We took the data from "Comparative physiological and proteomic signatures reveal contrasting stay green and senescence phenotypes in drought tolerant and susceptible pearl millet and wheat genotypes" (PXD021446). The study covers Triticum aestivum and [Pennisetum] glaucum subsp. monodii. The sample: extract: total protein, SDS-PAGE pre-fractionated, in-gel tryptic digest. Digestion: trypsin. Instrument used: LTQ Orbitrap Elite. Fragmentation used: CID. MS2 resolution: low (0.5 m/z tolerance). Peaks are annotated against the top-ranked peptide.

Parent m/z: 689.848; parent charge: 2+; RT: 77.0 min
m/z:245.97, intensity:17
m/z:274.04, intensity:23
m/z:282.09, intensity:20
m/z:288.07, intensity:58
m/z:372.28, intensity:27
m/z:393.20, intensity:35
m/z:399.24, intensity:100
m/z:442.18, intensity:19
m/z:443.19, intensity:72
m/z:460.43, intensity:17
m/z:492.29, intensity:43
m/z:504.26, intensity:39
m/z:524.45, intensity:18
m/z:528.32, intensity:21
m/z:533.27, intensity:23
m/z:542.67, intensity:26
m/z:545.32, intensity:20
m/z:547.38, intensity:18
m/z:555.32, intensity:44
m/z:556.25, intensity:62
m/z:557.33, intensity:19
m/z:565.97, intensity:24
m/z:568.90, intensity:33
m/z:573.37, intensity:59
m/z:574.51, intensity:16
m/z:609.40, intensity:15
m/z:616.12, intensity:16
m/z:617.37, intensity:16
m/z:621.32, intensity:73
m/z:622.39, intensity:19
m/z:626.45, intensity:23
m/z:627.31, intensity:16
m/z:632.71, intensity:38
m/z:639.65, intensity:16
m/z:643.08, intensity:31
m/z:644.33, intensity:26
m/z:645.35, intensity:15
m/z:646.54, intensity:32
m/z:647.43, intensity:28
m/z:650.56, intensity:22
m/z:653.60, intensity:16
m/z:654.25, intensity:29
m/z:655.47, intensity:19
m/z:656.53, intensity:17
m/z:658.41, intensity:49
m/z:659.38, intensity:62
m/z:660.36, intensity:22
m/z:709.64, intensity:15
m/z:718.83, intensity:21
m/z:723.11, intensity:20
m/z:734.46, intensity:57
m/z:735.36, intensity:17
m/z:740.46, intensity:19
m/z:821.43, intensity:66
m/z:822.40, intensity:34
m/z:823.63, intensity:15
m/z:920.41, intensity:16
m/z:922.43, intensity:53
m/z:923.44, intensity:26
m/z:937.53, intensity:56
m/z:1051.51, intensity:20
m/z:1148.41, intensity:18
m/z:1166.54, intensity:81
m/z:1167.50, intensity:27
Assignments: {"393.20": "y3", "492.29": "y4", "621.32": "y5", "734.46": "y6", "821.43": "y7", "922.43": "y8", "1051.51": "y9", "1166.54": "y10", "740.46": "b7-H2O", "617.37": "a6", "622.39": "y5 isotope", "735.36": "y6 isotope", "822.40": "y7 isotope", "923.44": "y8 isotope", "1167.50": "y10 isotope"}
Candidates:
  LVDETSLEVMSR, confident, 99%
Mods: none
Calculated monoisotopic mass: 1377.6810 Da
Bond coverage: 8 of 11
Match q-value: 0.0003
Order taken from the database: L1-V2, M10-R12